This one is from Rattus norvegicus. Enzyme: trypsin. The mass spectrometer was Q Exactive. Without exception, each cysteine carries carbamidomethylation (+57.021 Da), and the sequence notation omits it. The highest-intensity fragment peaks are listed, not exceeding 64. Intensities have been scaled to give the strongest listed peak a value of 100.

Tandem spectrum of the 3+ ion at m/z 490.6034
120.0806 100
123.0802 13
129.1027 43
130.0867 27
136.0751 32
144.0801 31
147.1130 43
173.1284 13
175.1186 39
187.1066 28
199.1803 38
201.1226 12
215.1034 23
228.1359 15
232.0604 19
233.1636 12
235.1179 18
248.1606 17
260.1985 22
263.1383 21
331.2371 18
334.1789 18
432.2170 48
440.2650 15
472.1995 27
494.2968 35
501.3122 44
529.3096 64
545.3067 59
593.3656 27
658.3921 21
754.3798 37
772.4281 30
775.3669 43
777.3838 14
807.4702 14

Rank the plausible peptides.
VDQEIINIIQER 0.99

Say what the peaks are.
175.1186 → y1
432.2170 → y3
545.3067 → y4
658.3921 → y5
772.4281 → y6
215.1034 → b2
472.1995 → b4
187.1066 → a2

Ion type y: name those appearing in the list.
y1, y3, y4, y5 and y6.

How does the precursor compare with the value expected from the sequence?
Against the calculated m/z of 490.6035, the error is -0.1 ppm.

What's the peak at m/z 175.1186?
m/z 175.1186 is labelled y1, which refers to the last residue (R), charge 1+.

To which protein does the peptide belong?
NADH dehydrogenase [ubiquinone] 1 beta subcomplex subunit 10 (Ndufb10, A6HCX0), residues 98 to 109.